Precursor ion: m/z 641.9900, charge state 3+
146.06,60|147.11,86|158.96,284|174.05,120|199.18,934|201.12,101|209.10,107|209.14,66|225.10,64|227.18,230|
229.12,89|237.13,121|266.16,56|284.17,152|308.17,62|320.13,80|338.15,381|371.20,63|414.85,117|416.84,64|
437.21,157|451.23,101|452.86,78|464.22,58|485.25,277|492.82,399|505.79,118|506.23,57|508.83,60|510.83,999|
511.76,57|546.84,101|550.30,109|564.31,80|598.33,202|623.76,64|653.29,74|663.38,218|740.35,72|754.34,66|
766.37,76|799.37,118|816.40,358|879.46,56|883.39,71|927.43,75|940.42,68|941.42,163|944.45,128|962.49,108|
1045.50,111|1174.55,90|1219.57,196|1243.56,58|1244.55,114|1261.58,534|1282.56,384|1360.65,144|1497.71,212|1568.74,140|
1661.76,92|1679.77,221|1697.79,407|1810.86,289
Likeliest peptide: LIEAHVSETQW(diox)INSHK
Confidence: probable, 90%
PTMs: dioxidation on W11
Calculated monoisotopic mass: 1922.9486 Da
Backbone bonds with an ion: 15 of 15
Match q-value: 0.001
From protein: ABC uptake transporter, substrate-binding protein (NVIE_028050, A0A060HUG7)
Neutral mass: 1922.948 Da
Residues the ladder does not order: none
Annotated peaks: 147.11 [y1], 284.17 [y2], 371.20 [y3], 485.25 [y4], 598.33 [y5], 816.40 [y6], 944.45 [y7], 1045.50 [y8], 1174.55 [y9], 1261.58 [y10], 1360.65 [y11], 1497.71 [y12], 1568.74 [y13], 1697.79 [y14], 1810.86 [y15], 227.18 [b2], 564.31 [b5], 663.38 [b6], 879.46 [b8], 266.16 [y2-H2O], 799.37 [y6-NH3], 927.43 [y7-NH3], 464.22 [y7-NH3^2+], 1243.56 [y10-H2O], 1244.55 [y10-NH3], 740.35 [y12-H2O^2+], 1679.77 [y14-H2O], 962.49 [b9-H2O], 199.18 [a2], 209.10 [internal AH], 209.14 [internal HV-CO], 225.10 [internal SH], 237.13 [internal HV], 308.17 [internal AHV], 320.13 [internal EAH-H2O], 338.15 [internal EAH], 437.21 [internal EAHV], 451.23 [internal IEAH]

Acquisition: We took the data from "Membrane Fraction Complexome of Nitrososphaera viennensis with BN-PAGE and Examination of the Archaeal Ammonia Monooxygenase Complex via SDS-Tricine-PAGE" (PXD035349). The analysed material came from Nitrososphaera viennensis EN76. The sample: strain: EN76; material: membrane fraction; medium: freshwater medium with ammonium chloride and pyruvate; setting: continuous bioreactor culture; extract: n-dodecyl-beta-D-maltoside solubilised membrane proteins, gel bands. Proteins were proteolysed with trypsin. MS/MS acquired on Q Exactive HF. Note that fragments of known charge are reported as if singly charged.